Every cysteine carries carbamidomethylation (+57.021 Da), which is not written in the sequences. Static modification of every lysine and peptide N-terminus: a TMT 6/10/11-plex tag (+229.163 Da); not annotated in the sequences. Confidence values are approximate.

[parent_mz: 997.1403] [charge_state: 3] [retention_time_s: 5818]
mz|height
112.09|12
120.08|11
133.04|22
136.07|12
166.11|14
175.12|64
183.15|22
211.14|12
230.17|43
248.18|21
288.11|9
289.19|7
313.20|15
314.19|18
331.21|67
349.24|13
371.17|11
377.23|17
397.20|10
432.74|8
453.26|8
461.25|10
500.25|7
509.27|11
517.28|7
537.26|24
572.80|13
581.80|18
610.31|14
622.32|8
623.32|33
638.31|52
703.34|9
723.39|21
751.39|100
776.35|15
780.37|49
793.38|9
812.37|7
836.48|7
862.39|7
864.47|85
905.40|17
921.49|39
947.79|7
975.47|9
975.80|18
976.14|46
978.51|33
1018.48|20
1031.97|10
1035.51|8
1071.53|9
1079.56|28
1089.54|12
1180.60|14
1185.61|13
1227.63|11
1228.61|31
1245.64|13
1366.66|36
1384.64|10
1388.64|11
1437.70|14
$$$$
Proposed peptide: FCTLLGGTTADAM[+15.9949]CPILEFEADRR [very high]
PTMs: oxidation on M13
Chemical formula: C125[13C]4H206N33[15N]O41S3
Monoisotopic mass: 2988.4346 Da
Precursor error: -11.9 ppm
Matched intensity: 87%
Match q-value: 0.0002
Precursor neutral mass: 2988.399 Da
Order taken from the database: A10-D11, P15-I16, L17-E18, F19-E20, A21-D22
Interpreted peaks:
b4: 751.39
b5: 864.47
y2: 331.21
y1: 175.12
b3: 638.31
y13-CH4SO^2: 780.37
parent-CH4SO^3 iso1: 976.14
tag ion: 230.17
b6: 921.49
b11: 1366.66
y10^2: 623.32
b7: 978.51
y10-NH3: 1228.61
b8: 1079.56
b2: 537.26
immonium C(cam): 133.04
PI-CO internal: 183.15
a4: 723.39
y8-NH3: 1018.48
parent-CH4SO^3: 975.80
y2-NH3: 314.19
y7-NH3: 905.40
b1: 377.23
y2-H2O: 313.20
y6-NH3: 776.35
b12: 1437.70
y2^2: 166.11
a3: 610.31
b9: 1180.60
a1: 349.24
y10: 1245.64
immonium R-NH3: 112.09
PI internal: 211.14
CPI internal: 371.17
y10-H2O: 1227.63
a2: 509.27
y11-NH3: 1388.64
immonium F: 120.08
y6^2: 397.20
TAD internal: 288.11
y11^2: 703.34
y6: 793.38
y8: 1035.51
PILE internal: 453.26
y4-NH3: 500.25
a5: 836.48
y4: 517.28
y13^2: 812.37

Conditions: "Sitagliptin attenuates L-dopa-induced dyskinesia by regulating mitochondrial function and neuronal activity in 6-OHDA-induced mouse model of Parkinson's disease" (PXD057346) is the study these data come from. Species of origin: Mus musculus. Sample details: run type: fraction series; material: striatum; mixed conditions: vehicle + L-dopa and sitagliptin + L-dopa; fraction: fraction 09. The digestion used trypsin. Measured on Orbitrap Exploris 240 (HCD).